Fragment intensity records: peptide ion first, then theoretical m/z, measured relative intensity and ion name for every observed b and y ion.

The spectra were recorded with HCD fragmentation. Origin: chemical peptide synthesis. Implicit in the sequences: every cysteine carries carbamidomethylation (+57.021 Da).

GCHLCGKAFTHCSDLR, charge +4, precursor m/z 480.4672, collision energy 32
175.119: 21 y1
218.059: 9 b2
288.203: 100 y2
325.650: 9 y5(2+)
355.118: 11 b3
394.179: 12 y6(2+)
403.230: 8 y3
407.178: 4 b7(2+)
423.859: 4 b11(3+)
442.697: 3 b8(2+)
444.703: 9 y7(2+)
468.202: 15 b4
477.202: 5 b12(3+)
484.555: 10 y12(3+)
490.262: 23 y4
518.237: 12 y8(2+)
522.250: 11 y13(3+)
544.555: 17 b14(3+)
553.756: 22 y9(2+)
566.755: 6 b10(2+)
567.936: 43 y14(3+)
621.280: 4 y15(3+)
635.284: 8 b11(2+)
646.314: 11 y11(2+)
650.293: 41 y5
726.330: 11 y12(2+)
787.352: 5 y6
888.399: 4 y7

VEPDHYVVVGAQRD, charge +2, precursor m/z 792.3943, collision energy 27
229.118: 8 b2
489.242: 2 y4
546.263: 14 y5
572.299: 41 y10(2+)
578.257: 4 b5
629.812: 2 y11(2+)
645.331: 10 y6
678.339: 100 y12(2+)
725.875: 2 b13(2+)
741.320: 7 b6
742.860: 7 y13(2+)
744.400: 18 y7
840.389: 5 b7
843.468: 17 y8
939.457: 3 b8
1006.532: 14 y9
1038.526: 3 b9
1143.591: 3 y10
1258.617: 2 y11
1355.670: 8 y12

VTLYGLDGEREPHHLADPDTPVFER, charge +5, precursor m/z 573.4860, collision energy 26
175.119: 8 y1
201.123: 35 b2
226.119: 4 y3(2+)
304.162: 5 y2
314.207: 3 b3
324.179: 100 y5(2+)
374.703: 8 y6(2+)
451.230: 67 y3
466.233: 1 y12(3+)
477.271: 1 b4
480.743: 3 y8(2+)
544.271: 2 y14(3+)
550.298: 39 y4
630.317: 1 y11(2+)
635.315: 6 b17(3+)
647.351: 70 y5
706.008: 8 b19(3+)
734.365: 9 b13(2+)
739.682: 5 y19(3+)
739.691: 5 b20(3+)
748.399: 4 y6
796.384: 14 y21(3+)
802.894: 2 b14(2+)
850.738: 4 y22(3+)
894.955: 2 b16(2+)
952.469: 12 b17(2+)
960.479: 2 y8
1058.508: 10 b19(2+)

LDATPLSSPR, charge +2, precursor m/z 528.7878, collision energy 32
175.119: 1 y1
229.118: 27 b2
272.172: 2 y2
280.164: 1 y5(2+)
300.155: 16 b3
328.690: 19 y6(2+)
359.204: 3 y3
379.214: 3 y7(2+)
401.203: 6 b4
446.236: 11 y4
498.256: 1 b5
559.320: 7 y5
656.373: 100 y6
757.420: 9 y7
828.457: 16 y8
943.484: 9 y9

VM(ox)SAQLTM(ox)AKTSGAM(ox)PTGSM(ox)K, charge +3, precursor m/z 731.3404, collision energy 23
247.111: 30 b2
334.143: 9 b3
405.180: 5 b4
533.239: 3 b5
636.302: 12 y6
641.312: 3 b12(2+)
646.323: 4 b6
649.808: 3 y13(2+)
705.342: 3 b14(2+)
723.325: 8 y14(2+)
773.849: 21 y15(2+)
778.859: 4 b15(2+)
830.391: 15 y16(2+)
894.420: 16 y17(2+)
911.396: 4 y9
929.939: 15 y18(2+)
965.443: 4 b9
973.455: 100 y19(2+)
998.428: 5 y10
1046.973: 7 y20(2+)
1099.476: 5 y11

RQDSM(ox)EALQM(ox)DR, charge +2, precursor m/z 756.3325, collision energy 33
175.119: 99 y1
285.167: 12 b2
290.146: 8 y2
400.194: 100 b3
417.674: 4 b7(2+)
487.226: 4 b4
565.240: 2 y4
634.261: 2 b5
678.324: 8 y5
763.304: 13 b6
834.341: 12 b7
878.404: 3 y7
947.425: 15 b8
1075.484: 11 b9
1112.471: 15 y9
1337.546: 10 b11
1355.557: 3 y11

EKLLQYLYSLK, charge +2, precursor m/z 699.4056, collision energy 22
147.113: 17 y1
258.145: 17 b2
260.197: 6 y2
347.229: 19 y3
371.229: 41 b3
484.313: 22 b4
510.292: 19 y4
570.837: 3 y9(2+)
612.372: 10 b5
623.376: 14 y5
634.884: 28 y10(2+)
775.435: 2 b6
786.440: 42 y6
888.519: 11 b7
914.498: 51 y7
1027.582: 62 y8
1051.582: 9 b8
1138.614: 6 b9
1140.666: 100 y9
1251.698: 11 b10